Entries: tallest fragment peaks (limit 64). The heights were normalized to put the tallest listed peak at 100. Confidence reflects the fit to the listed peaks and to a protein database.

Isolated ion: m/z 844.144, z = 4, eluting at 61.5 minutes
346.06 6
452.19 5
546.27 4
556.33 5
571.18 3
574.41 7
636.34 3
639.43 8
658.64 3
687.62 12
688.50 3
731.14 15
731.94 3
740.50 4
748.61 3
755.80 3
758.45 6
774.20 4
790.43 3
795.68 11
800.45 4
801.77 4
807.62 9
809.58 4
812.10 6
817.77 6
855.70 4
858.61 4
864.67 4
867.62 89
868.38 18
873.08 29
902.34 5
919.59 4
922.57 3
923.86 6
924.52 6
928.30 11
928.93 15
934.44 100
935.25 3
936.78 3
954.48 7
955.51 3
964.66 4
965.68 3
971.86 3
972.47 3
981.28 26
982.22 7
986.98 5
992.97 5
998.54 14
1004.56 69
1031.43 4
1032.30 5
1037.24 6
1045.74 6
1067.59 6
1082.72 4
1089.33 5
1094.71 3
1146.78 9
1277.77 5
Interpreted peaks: 790.43 = y7 | 919.59 = y8 | 687.62 = y12++ | 731.14 = y13++ | 795.68 = y14++ | 867.62 = y16++ | 981.28 = y18++ | 1045.74 = y19++ | 807.62 = y22+++ | 873.08 = y24+++ | 934.44 = y26+++ | 1004.56 = y28+++ | 574.41 = b5 | 758.45 = b7 | 954.48 = b9 | 928.30 = y26-H2O+++ | 556.33 = b5-H2O | 740.50 = b7-H2O | 998.54 = y28-H2O+++ or y28-NH3+++ | 1146.78 = y21++ or b22++ | 955.51 = b9 iso1
Suggested sequence: YTVPLPSPVQDSENLSGESGSFYEGTDDKVR (confidence 99%)
Molecular formula: C146H221N37O55
Precursor neutral mass: 3372.547 Da
Residues whose order the peaks leave open: Y1-V3, P4-L5, P6-S7, P8-V9, Q10-S12, N14-L15, S16-G17, G20-Y23, G25-R31

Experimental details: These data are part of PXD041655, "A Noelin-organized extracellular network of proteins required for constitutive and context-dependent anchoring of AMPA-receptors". Species in the dataset: Mus musculus and Rattus norvegicus. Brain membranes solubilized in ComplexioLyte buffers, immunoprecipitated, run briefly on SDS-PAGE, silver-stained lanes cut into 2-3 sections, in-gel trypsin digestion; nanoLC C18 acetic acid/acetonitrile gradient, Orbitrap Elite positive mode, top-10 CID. The sample: method: Orbitrap Elite, nanoLC-MS/MS, CID top-10, positive; genotype: wild type; treatment: affinity purification with anti-GluA1-4 antibody mix. Protease used: trypsin. Fragmentation used: CID. Fragment m/z values are accurate only to about 0.5.